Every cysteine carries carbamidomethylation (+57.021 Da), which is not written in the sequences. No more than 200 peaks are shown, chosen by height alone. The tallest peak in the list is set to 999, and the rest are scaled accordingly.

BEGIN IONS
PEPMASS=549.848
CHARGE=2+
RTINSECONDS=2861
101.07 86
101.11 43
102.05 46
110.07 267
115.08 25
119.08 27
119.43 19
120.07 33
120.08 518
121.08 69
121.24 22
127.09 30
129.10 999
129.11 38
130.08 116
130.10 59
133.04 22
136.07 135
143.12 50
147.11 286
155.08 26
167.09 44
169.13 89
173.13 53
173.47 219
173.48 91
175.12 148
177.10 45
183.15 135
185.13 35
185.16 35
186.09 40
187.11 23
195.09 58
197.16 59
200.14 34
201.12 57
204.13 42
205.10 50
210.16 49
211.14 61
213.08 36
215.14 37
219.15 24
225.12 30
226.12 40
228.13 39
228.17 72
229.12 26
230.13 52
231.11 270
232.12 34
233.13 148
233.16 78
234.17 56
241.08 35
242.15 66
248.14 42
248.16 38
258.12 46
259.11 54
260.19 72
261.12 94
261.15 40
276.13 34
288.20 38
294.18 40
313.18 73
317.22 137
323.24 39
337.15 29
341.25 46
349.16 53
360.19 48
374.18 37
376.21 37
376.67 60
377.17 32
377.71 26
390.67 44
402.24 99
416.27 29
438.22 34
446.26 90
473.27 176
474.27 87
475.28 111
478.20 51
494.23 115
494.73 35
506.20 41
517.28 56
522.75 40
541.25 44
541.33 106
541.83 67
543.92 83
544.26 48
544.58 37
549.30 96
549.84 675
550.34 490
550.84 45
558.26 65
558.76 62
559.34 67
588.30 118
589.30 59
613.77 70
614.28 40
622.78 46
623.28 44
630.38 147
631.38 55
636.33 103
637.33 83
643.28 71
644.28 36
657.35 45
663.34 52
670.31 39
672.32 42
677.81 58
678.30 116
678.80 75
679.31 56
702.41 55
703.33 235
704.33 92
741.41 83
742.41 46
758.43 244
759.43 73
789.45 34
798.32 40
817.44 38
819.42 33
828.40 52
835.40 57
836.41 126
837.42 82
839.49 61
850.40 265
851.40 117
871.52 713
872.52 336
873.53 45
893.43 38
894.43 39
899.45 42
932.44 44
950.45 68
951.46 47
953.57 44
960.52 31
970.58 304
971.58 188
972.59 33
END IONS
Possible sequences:
1. KVLQALEGLK 0.99
Theoretical neutral mass: 1097.6808 Da
Intensity explained: 42%
Assigned peaks:
m/z 101.07: Imm-Q
m/z 101.11: a1
m/z 102.05: Imm-E
m/z 129.10: y1-H2O
m/z 130.08: y1-NH3
m/z 130.10: y1-H2O M+1
m/z 147.11: y1
m/z 210.16: b2-H2O
m/z 211.14: b2-NH3
m/z 228.17: b2
m/z 260.19: y2
m/z 313.18: int LQA
m/z 317.22: y3
m/z 323.24: b3-H2O
m/z 341.25: b3
m/z 446.26: y4
m/z 541.33: p-NH3^2+
m/z 541.83: p-NH3^2+ M+1
m/z 549.84: p^2+
m/z 550.34: p^2+ M+1
m/z 550.84: p^2+ M+2
m/z 559.34: y5
m/z 630.38: y6
m/z 631.38: y6 M+1
m/z 741.41: y7-NH3
m/z 742.41: y7-NH3 M+1
m/z 758.43: y7
m/z 759.43: y7 M+1
m/z 839.49: b8
m/z 871.52: y8
m/z 872.52: y8 M+1
m/z 873.53: y8 M+2
m/z 970.58: y9
m/z 971.58: y9 M+1
m/z 972.59: y9 M+2
Likely interfering peptide: QFQEAGHFDADNIR [z=3] - y1 175.12, b2 276.13, y2 288.20, y3 402.24, y5 588.30, y6 703.33, y7 850.40

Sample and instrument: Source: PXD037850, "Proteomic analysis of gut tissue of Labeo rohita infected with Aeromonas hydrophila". The sample derives from Labeo rohita. Sample details: material: intestine tissue; treatment: vehicle (PBS injection); time: 48 hours post infection. Digested with trypsin. Mass spectrometer Orbitrap Fusion, fragmentation HCD.